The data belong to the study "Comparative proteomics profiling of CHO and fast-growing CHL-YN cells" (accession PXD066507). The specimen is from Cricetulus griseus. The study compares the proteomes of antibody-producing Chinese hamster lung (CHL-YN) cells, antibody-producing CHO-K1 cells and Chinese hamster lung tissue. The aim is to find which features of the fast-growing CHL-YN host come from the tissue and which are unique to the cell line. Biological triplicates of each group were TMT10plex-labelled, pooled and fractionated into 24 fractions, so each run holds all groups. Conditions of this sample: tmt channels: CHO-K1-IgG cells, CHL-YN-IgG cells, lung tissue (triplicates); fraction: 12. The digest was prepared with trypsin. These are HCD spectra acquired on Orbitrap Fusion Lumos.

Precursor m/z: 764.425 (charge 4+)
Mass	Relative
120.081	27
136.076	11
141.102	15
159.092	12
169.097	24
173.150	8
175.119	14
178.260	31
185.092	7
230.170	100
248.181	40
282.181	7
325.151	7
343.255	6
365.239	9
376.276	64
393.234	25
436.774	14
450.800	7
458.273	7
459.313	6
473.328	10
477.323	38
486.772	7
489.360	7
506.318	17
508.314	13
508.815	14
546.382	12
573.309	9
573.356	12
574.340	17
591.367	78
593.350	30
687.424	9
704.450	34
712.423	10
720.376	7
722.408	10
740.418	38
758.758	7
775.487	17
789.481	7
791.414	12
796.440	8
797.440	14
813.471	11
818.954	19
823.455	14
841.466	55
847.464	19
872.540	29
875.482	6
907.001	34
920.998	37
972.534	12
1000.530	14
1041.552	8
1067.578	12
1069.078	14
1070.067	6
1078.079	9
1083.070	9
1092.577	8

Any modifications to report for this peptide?
Yes; a TMT 6/10/11-plex tag on the N-terminus, a TMT 6/10/11-plex tag on K9 and a TMT 6/10/11-plex tag on K22.

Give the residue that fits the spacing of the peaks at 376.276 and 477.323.
Subtraction gives 101.047, which matches the residue mass of threonine (T) (101.048).

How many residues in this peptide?
Residue count: 22.

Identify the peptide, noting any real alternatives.
(+229.16)-YLSFTPPEK(+229.16)DGFPSGTPALNTK(+229.16)
ID confidence: very strong, 99%

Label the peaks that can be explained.
376.276 y1, 477.323 y2, 591.367 y3, 704.450 y4, 775.487 y5, 872.540 y6, 436.774 y6(2+), 393.234 b1, 506.318 b2, 593.350 b3, 740.418 b4, 841.466 b5, 818.954 b10(2+), 847.464 b11(2+), 920.998 b12(2+), 1041.552 b15(2+), 459.313 y2-H2O, 573.356 y3-H2O, 574.340 y3-NH3, 687.424 y4-NH3, 722.408 b4-H2O, 823.455 b5-H2O, 1083.070 b16-H2O(2+), 365.239 a1, 712.423 a4, 813.471 a5, 141.102 int(PA-CO), 169.097 int(PA), 185.092 int(PS), 282.181 int(PAL), 796.440 int(PPEK(+229.16)D), 120.081 imm. F, 136.076 imm. Y, 230.170 tag ion

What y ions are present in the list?
y1, y2, y3, y4, y5 and y6.

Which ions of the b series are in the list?
b1, b2, b3, b4, b5, b10, b11, b12 and b15.

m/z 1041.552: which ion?
m/z 1041.552 is b15(2+): the first 15 residues (YLSFTPPEKDGFPSG), charge 2+.

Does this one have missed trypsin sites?
Count: 1. Location: after K9.